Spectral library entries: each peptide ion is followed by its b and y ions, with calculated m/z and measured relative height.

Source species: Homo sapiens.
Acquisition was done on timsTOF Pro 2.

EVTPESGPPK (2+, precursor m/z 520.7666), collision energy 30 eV
	229.1183/17 <b2>
	244.1656/28 <y2>
	330.1660/20 <b3>
	341.2183/31 <y3>
	398.2398/30 <y4>
	485.2718/33 <y5>
	614.3144/36 <y6>
	643.2933/35 <b6>
	711.3672/100 <y7>
	812.4149/42 <y8>
	911.4833/15 <y9>

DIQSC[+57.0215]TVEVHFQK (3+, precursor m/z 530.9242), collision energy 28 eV
	422.2398/35 <y3>
	559.2987/31 <y4>
	574.2819/61 <y9++>
	617.7979/60 <y10++>
	658.3671/100 <y5>
	681.8271/72 <y11++>
	705.2872/29 <b6>
	787.4097/32 <y6>
	886.4781/16 <y7>
	987.5258/35 <y8>

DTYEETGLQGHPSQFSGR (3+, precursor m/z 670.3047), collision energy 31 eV
	217.0819/22 <b2>
	319.1725/5 <y3>
	380.1452/42 <b3>
	458.2252/25 <y8++>
	486.7359/32 <y9++>
	509.1878/30 <b4>
	550.7653/42 <y10++>
	594.2994/5 <y5>
	607.3073/23 <y11++>
	635.8180/55 <y12++>
	638.2304/20 <b5>
	681.3315/10 <y6>
	686.3419/100 <y13++>
	739.2781/28 <b6>
	750.8632/39 <y14++>
	778.3842/31 <y7>
	815.3844/42 <y15++>
	896.9161/5 <y16++>
	909.3836/10 <b8>
	915.4431/5 <y8>
	972.4646/10 <y9>
	1100.5232/28 <y10>

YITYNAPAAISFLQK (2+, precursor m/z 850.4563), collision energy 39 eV
	275.1714/66 <y2>
	277.1547/82 <b2>
	378.2024/60 <b3>
	388.2554/15 <y3>
	535.3239/24 <y4>
	541.2657/25 <b4>
	622.3559/87 <y5>
	655.3086/13 <b5>
	726.3457/37 <b6>
	735.4399/44 <y6>
	806.4771/33 <y7>
	877.5142/52 <y8>
	894.4356/24 <b8>
	974.5670/100 <y9>
	1045.6040/26 <y10>
	1159.6470/14 <y11>
	1322.7103/13 <y12>

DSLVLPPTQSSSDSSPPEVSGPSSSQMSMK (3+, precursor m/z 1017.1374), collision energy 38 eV
	203.0663/20 <b2>
	316.1503/57 <b3>
	365.1853/36 <y3>
	415.2187/50 <b4>
	491.7202/46 <y9++>
	528.3028/88 <b5>
	711.3164/34 <y6>
	774.8553/100 <y15++>
	818.3713/11 <y16++>
	823.4560/36 <b8>
	861.8873/33 <y17++>
	962.9168/53 <y19++>
	982.4332/39 <y9>
	1039.4547/11 <y10>
	1213.0283/24 <y24++>
	1261.5547/10 <y25++>
	1318.0967/10 <y26++>

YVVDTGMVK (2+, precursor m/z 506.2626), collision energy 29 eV
	246.1812/6 <y2>
	263.1390/25 <b2>
	362.2074/39 <b3>
	377.2217/24 <y3>
	434.2432/19 <y4>
	477.2344/28 <b4>
	535.2908/31 <y5>
	650.3178/33 <y6>
	749.3862/100 <y7>
	848.4546/13 <y8>